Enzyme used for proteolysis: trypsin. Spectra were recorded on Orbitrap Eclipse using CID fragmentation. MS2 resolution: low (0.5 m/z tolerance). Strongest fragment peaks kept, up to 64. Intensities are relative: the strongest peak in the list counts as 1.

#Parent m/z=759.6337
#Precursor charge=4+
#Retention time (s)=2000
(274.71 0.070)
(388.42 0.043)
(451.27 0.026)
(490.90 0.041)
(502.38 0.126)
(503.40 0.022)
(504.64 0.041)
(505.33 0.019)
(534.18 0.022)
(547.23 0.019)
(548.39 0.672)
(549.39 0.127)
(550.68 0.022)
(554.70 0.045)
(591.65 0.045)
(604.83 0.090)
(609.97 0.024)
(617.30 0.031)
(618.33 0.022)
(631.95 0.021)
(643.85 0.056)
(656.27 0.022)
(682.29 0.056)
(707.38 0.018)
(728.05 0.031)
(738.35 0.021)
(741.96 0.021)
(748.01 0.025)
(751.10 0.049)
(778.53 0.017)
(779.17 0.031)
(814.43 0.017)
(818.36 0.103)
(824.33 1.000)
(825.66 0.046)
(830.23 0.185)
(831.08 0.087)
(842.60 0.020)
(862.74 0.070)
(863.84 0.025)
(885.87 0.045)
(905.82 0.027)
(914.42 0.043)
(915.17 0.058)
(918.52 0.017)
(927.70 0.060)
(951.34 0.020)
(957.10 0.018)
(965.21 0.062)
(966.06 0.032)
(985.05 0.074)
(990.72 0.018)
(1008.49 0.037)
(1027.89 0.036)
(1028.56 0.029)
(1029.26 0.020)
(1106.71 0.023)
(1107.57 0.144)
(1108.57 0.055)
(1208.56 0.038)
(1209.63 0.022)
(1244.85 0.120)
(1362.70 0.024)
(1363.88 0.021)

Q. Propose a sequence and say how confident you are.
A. (tmtpro)-SDAEEDGVTGSQDEEDSK(tmtpro)PK(tmtpro)
Conf.: secure
Alternatives: n/a

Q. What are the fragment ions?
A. 274.71 = y2^2 | 451.27 = y1 | 490.90 = y3^2 | 548.39 = y2 | 549.39 = y2 M+1 | 604.83 = b9^2 | 707.38 = b4 | 818.36 = b5-H2O | 914.42 = y11^2 | 951.34 = b6 | 965.21 = y12^2 | 985.05 = b16^2 | 1008.49 = b7 | 1028.56 = b17^2 | 1107.57 = b8 | 1108.57 = b8 M+1 | 1208.56 = b9 | 1209.63 = b9 M+1 | 1244.85 = b18^2

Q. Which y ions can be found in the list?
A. y1, y2, y3, y11 and y12.

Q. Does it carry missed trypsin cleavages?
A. There are none.